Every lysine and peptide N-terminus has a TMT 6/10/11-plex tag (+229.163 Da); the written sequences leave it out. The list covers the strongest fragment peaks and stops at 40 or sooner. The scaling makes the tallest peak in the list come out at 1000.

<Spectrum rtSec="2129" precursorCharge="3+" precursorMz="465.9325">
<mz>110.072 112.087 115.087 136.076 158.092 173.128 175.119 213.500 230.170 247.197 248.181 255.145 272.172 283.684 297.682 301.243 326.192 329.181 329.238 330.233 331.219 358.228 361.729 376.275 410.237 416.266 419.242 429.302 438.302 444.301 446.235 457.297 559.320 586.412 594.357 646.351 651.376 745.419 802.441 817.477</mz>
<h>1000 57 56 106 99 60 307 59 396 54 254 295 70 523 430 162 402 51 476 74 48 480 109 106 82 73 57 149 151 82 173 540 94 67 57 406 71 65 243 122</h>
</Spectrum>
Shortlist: {"QVHGVSLSSPR": 0.99}
Modifications: only the fixed ones
Molecular formula: C57[13C]4H103N18[15N]O18
Theoretical neutral mass: 1394.7833 Da
Share of listed intensity explained: 68%
Cleavages seen: 9 of 10
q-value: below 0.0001
Protein match: Supervillin (SVIL, A0A3Q2H421)
Residues: 248-258
Protein's organism: Equus caballus
Measured neutral mass: 1394.776 Da
Order not fixed by the main ion series: none
Fragment matches: 175.119 -> y1 +R, 272.172 -> y2 +P, 446.235 -> y4 +SS, 559.320 -> y5 +L, 646.351 -> y6 +S, 745.419 -> y7 +V, 802.441 -> y8 +G, 358.228 -> b1 +Q, 457.297 -> b2 +V, 594.357 -> b3 +H, 297.682 -> b3++, 651.376 -> b4 +G, 326.192 -> b4++, 419.242 -> b6++ +VS, 158.092 -> y1-NH3, 255.145 -> y2-NH3, 410.237 -> b6-H2O++, 330.233 -> a1, 429.302 -> a2, 110.072 -> imm. H, 112.087 -> imm. R-NH3, 230.170 -> cleaved tag

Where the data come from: The biological material was derived from Equus caballus. Protease used: trypsin. For these measurements the instrument was Q Exactive HF.